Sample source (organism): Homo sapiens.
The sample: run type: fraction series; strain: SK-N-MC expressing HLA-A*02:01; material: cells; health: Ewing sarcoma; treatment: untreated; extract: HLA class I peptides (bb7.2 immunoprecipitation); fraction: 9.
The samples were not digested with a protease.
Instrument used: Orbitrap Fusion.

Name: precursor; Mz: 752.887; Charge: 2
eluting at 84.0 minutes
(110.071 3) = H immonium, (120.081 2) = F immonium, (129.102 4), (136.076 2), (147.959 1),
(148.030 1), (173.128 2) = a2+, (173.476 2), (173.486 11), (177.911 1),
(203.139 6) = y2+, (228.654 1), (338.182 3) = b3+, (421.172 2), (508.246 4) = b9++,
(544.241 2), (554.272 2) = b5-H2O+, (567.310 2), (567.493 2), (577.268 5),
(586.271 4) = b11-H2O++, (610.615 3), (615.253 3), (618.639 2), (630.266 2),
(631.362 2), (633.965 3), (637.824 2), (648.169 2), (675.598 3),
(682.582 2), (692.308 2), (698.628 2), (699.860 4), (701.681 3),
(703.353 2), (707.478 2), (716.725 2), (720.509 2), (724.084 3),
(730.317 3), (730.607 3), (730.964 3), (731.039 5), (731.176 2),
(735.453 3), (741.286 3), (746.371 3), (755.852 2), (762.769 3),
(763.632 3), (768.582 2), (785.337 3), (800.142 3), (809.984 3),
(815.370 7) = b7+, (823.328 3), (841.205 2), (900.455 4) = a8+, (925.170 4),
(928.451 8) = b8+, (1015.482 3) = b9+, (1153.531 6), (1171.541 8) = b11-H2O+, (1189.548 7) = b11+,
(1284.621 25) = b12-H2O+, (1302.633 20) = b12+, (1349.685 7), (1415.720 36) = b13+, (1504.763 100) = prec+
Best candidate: SIHSFQDLSSSILA
Reliability: 99%
Alternatives: none found
Chemical formula: C66H105N17O23 | Intensity explained: 63% | Bonds covered: 7 of 13 | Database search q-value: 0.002 | Protein: Perilipin-3 (PLIN3, O60664) | Residues: 375-388 | Organism: Homo sapiens | Precursor neutral mass: 1503.759 Da | Stretches of unproven order: S1-H3, S4-D7